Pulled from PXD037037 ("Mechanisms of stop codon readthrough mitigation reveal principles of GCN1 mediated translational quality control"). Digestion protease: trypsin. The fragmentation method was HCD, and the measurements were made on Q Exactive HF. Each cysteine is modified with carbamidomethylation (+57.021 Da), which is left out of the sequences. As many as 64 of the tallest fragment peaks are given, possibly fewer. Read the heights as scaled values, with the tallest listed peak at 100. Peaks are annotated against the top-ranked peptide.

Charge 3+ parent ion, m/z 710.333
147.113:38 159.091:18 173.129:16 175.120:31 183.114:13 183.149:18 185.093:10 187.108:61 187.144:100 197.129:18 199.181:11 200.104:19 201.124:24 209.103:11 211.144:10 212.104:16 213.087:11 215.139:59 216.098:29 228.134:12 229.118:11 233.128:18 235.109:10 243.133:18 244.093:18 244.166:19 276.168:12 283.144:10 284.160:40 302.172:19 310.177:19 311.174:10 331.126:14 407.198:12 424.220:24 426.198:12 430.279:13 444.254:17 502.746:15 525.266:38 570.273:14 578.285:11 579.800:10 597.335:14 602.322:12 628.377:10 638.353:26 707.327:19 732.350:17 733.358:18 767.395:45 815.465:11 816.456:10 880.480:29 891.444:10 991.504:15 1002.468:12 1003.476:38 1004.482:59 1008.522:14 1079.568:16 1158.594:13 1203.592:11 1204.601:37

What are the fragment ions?
147.113: y1 +K, 310.177: y2 +Y, 424.220: y3 +N, 525.266: y4 +T, 638.353: y5 +L, 767.395: y6 +E, 880.480: y7 +L, 1079.568: y9 +AQ, 216.098: b2 +TN, 331.126: b3 +D, 991.504: y8-NH3

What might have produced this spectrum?
TNDEGNGNFTAQLELTNYK (confident)

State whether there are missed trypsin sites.
Zero missed sites.

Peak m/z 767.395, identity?
For m/z 767.395, the assignment is y6: the last 6 residues (ELTNYK), charge 1+.

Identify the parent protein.
Disorganized muscle protein 1 (dim-1, Q18066, Caenorhabditis elegans), residues 583 to 601.